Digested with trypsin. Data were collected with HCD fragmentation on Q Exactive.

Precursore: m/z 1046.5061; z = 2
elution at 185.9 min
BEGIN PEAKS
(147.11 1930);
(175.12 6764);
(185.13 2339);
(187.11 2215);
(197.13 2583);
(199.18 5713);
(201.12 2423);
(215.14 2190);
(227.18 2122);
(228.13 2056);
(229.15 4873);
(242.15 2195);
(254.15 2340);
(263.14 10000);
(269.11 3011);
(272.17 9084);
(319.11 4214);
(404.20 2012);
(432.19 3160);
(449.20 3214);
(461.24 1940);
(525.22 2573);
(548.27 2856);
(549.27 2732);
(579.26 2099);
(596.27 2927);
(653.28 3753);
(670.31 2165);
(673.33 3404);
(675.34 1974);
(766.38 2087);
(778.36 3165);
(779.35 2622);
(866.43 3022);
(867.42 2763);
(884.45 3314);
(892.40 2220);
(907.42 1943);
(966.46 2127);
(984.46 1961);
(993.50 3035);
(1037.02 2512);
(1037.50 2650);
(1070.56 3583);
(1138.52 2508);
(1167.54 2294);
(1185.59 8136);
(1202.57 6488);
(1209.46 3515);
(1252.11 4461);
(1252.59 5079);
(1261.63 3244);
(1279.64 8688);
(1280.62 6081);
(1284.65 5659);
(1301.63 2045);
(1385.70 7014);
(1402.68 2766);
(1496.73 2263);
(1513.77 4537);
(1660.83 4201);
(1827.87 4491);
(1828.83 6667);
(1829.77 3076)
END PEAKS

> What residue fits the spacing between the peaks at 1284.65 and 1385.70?
The interval measures 101.05 and matches threonine (T), residue mass 101.05.

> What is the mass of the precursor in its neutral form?
2090.998 Da, from (m/z − 1.00728) × 2.

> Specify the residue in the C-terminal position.
R, that is, arginine.

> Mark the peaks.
{"y1": 175.12, "y2": 272.17, "b3": 319.11, "a4": 404.20, "b4": 432.19, "b5": 579.26, "precursor-H2O²⁺": 1037.50, "y10": 1070.56, "y11": 1185.59, "y12": 1284.65, "y13": 1385.70, "y14-NH3": 1496.73, "y14": 1513.77, "y15": 1660.83}

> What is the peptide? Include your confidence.
GM(+15.99)NLFQTVDSDALNQAVPR
Certainty: 99%

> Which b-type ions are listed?
b3, b4 and b5.

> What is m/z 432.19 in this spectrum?
The ion b4 gives the peak at m/z 432.19; it corresponds to the first 4 residues (GMNL), charge 1+.

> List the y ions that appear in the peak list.
y1, y2, y10, y11, y12, y13, y14 and y15.

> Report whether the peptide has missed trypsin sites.
Missed sites: 0.